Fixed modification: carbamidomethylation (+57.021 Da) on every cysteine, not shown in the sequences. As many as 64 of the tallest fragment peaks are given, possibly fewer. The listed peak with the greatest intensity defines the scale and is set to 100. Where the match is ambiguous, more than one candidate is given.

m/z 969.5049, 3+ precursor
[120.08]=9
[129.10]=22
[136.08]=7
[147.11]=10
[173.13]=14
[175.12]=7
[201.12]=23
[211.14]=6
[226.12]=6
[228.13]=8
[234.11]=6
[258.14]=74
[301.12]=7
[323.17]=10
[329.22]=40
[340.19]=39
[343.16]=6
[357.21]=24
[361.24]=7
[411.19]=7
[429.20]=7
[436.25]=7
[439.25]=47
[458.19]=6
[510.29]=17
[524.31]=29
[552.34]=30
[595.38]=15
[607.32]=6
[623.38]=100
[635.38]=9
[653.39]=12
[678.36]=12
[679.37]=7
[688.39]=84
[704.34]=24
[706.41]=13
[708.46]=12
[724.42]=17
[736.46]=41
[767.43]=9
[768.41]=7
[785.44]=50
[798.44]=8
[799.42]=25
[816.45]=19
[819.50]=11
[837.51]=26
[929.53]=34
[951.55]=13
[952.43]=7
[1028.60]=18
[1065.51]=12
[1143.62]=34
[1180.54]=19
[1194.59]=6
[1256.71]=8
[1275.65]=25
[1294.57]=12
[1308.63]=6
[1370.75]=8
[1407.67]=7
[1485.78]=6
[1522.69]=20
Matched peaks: 129.10 = y1-18, 147.11 = y1, 173.13 = a2, 201.12 = b2, 258.14 = b3, 323.17 = int(PPQ), 329.22 = a4, 343.16 = int(NLD), 357.21 = b4, 361.24 = y3, 429.20 = int(PTET), 436.25 = b5-18, 458.19 = int(DNLD), 607.32 = int(PPQLGN), 679.37 = b7, 688.39 = y6, 798.44 = y7-18, 799.42 = y7-17, 816.45 = y7, 929.53 = y8, 1028.60 = y9, 1143.62 = y10, 1194.59 = b12, 1256.71 = y11, 1275.65 = y23^2, 1308.63 = b13, 1370.75 = y12, 1485.78 = y13
Candidate sequences:
1. SLGVPPQLGNACNLDNLDVLQPTETIK (0.50)
2. SLGVPPQIGNACNLDNLDVLQPTETIK (0.50)

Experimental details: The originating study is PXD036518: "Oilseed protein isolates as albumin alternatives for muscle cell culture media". Experimental condition: organism: Brassica napus; material: rapeseed protein isolate; extract: alkaline extraction, acid precipitation, soluble at pH 7.2, ultrafiltration 3 kDa. The protein sample was treated with trypsin for digestion. The spectra come from Orbitrap Exploris 480, and fragmentation was by HCD.